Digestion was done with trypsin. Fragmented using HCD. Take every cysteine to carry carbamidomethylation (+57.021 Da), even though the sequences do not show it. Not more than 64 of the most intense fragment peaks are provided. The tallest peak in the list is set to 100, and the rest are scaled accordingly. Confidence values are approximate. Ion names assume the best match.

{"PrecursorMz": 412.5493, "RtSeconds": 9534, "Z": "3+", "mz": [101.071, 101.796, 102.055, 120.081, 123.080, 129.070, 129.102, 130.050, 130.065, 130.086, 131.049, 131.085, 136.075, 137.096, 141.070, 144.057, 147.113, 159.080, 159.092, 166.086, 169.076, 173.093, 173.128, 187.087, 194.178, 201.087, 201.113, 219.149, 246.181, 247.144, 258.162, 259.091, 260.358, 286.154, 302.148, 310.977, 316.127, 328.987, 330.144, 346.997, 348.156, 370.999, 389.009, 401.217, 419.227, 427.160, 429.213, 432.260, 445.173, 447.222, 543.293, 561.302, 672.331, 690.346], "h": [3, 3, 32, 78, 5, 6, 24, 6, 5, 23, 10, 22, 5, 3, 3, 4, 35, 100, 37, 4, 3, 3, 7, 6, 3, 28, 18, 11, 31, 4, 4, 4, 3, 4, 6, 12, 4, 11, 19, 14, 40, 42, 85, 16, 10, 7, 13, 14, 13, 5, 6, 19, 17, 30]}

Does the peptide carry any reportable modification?
Nope.

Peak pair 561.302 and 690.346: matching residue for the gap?
Delta = 129.044; match: glutamate (E) (residue mass 129.043).

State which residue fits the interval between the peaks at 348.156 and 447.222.
Measured gap 99.066 versus residue mass 99.068: a match to valine (V).

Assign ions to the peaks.
y1 at 147.113 | y2 at 246.181 | y3 at 432.260 | y4 at 561.302 | y5 at 690.346 | b2 at 201.087 | b3 at 348.156 | b4 at 447.222 | y1-H2O at 129.102 | y1-NH3 at 130.086 | y4-H2O at 543.293 | y5-H2O at 672.331 | b3-H2O at 330.144 | b4-H2O at 429.213 | a1 at 102.055 | a2 at 173.093 | a4 at 419.227 | FV-CO internal at 219.149 | FV internal at 247.144 | EE internal at 259.091 | WV internal at 286.154 | EW internal at 316.127 | EEW-H2O internal at 427.160 | EEW internal at 445.173 | Imm-F at 120.081 | Imm-W at 159.092

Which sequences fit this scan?
- EAFVVEEWVK	99%